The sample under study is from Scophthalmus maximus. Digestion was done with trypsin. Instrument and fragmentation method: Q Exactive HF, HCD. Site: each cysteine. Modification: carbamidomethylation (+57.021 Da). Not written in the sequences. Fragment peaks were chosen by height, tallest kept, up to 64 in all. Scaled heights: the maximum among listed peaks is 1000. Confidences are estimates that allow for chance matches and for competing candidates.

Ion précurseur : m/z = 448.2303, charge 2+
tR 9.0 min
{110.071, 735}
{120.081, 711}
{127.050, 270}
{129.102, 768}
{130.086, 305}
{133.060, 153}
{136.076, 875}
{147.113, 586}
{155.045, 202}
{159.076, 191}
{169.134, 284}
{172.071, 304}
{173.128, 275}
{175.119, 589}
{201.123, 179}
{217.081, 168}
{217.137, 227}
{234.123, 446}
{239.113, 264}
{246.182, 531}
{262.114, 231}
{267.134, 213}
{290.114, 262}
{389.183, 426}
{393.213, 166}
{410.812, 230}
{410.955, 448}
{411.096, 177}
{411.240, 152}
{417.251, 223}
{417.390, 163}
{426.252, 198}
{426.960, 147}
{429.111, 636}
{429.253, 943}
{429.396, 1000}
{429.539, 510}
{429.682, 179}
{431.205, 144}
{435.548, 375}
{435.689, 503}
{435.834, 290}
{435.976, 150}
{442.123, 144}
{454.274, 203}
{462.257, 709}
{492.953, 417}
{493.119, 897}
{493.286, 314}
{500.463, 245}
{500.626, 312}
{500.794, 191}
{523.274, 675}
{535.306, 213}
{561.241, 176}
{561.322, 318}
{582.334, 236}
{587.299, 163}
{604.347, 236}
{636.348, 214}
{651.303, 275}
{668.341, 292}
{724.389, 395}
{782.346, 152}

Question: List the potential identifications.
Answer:
1) GNYVTDVK [very high, 99%]

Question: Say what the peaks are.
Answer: 147.113: y1 | 246.182: y2 | 462.257: y4 | 561.322: y5 | 724.389: y6 | 172.071: b2 | 129.102: y1-H2O | 130.086: y1-NH3 | 155.045: b2-NH3 | 136.076: immonium Y

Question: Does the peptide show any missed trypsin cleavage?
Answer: The peptide contains none.

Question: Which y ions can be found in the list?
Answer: y1, y2, y4, y5 and y6.

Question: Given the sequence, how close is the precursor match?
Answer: Calculated m/z 448.2296 implies an error of +1.5 ppm.